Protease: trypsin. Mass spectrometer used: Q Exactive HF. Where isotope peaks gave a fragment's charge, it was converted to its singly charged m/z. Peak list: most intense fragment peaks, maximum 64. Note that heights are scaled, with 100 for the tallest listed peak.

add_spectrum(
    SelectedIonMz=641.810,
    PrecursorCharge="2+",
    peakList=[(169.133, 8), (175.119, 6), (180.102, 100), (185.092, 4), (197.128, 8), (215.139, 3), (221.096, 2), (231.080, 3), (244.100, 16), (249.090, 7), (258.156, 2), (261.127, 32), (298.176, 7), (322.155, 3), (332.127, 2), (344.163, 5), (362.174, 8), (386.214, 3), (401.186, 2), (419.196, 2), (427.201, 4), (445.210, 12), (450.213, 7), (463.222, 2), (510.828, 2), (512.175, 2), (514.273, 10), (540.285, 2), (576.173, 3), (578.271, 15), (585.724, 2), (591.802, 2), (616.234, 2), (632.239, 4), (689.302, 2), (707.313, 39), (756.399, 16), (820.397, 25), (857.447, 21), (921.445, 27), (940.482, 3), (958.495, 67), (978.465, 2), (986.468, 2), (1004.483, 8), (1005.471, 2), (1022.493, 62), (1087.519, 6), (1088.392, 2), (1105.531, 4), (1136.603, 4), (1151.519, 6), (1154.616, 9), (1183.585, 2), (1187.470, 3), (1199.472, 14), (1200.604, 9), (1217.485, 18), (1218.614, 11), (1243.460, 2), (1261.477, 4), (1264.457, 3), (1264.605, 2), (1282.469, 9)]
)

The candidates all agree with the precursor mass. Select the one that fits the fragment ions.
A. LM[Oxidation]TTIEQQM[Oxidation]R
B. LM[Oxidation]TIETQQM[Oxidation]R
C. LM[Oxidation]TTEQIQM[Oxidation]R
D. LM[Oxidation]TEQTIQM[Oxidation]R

LM[Oxidation]TTIEQQM[Oxidation]R, listed as A. Match counts for b and y ions: 11 for A, 8 for B, 9 for C and 7 for D.

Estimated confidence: 99%
What each peak is:
958.50	y8-CH4SO
1022.49	y8
707.31	y5
261.13	b2
921.45	y7
820.40	y6
857.45	y7-CH4SO
756.40	y6-CH4SO
578.27	y4
445.21	b4-H2O
514.27	y4-CH4SO
362.17	b3
197.13	b2-CH4SO
1004.48	y8-H2O
298.18	b3-CH4SO
450.21	y3
175.12	y1
1151.52	y9-H2O
344.16	b3-H2O
1105.53	y9-CH4SO
322.16	y2
386.21	y3-CH4SO
1005.47	y8-NH3
689.30	y5-H2O
463.22	b4
258.16	y2-CH4SO